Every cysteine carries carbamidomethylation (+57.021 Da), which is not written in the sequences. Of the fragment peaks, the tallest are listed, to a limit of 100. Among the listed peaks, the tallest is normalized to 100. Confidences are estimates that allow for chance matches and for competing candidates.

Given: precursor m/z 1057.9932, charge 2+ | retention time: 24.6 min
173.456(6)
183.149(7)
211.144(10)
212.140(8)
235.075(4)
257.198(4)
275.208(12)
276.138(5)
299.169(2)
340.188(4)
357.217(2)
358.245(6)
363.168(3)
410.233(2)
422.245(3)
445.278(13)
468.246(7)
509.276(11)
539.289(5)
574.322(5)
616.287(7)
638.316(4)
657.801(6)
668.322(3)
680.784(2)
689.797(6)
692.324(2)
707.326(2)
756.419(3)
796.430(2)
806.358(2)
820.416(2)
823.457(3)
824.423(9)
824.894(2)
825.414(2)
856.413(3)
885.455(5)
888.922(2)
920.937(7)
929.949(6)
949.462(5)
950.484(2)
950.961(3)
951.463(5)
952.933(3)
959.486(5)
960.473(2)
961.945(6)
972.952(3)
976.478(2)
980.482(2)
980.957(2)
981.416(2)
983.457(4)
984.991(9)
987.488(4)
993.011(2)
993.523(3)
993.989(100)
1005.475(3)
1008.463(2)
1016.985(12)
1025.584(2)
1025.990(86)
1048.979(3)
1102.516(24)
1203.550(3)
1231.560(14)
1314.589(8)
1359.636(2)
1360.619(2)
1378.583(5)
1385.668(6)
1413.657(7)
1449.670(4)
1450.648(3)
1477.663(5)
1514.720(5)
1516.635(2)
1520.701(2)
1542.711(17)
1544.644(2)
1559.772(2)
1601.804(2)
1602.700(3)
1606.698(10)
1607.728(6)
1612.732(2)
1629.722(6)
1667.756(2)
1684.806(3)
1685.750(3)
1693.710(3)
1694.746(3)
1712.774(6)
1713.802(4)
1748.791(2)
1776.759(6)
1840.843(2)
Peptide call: not identified

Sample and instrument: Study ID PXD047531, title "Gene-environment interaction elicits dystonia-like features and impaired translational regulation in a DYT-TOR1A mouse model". Sample species: Mus musculus. For digestion, trypsin was used. Run on Orbitrap Fusion, fragmented with HCD.